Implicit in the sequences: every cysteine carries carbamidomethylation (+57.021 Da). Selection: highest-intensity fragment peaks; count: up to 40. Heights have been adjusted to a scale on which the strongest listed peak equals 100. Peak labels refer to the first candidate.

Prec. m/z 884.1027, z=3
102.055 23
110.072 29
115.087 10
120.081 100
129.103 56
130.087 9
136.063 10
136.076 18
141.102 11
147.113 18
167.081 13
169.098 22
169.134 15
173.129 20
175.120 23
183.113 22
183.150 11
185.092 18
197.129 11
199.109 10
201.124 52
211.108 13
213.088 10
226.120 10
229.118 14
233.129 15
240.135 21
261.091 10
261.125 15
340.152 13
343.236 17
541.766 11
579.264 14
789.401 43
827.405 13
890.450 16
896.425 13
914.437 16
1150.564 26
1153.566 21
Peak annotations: E immonium (102.06) | H immonium (110.07) | F immonium (120.08) | y1-H2O (129.10) | y1-NH3 (130.09) | Y immonium (136.08) | int. PA-CO (141.10) | y1 (147.11) | int. SP-H2O (167.08) | int. PA (169.10) | int. TV-CO (173.13) | int. TV-H2O (183.11) | int. SP (185.09) | int. PT (199.11) | int. TV (201.12) | int. PY-CO (233.13) | int. PAA (240.14) | int. PY (261.13) | b11++ (541.77) | y5 (579.26) | y7 (789.40) | b8 (827.41) | y8 (890.45) | b9-H2O (896.43) | b9 (914.44) | y10 (1150.56) | b12 (1153.57)
First choice: GFSHPTTVSPAAFVTPYTPLTSDEK
Confidence in the match: 0.90
Mods: none
Calculated monoisotopic mass: 2649.2962 Da
Matched intensity: 79%
Protein: Curved DNA-binding protein (NCU00422, U9W548)
Protein's organism: Neurospora crassa
Measured neutral mass: 2649.286 Da
Residues whose order the peaks leave open: G1-V8, P10-A11, F13-T15, P16-Y17, P19-L20, T21-E24

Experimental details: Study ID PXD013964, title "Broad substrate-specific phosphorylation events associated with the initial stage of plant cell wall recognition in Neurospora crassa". Species sampled: Neurospora crassa. Conditions of this sample: strain: FGSC 2489; genotype: wild type; medium: Vogel's salts, pre-grown on 2% sucrose; treatment: glucomannodextrins; dose: 2 mM; time: 2 minute; extract: IMAC phosphopeptide enrichment. Cleaved with trypsin. The measurements were made on Q Exactive.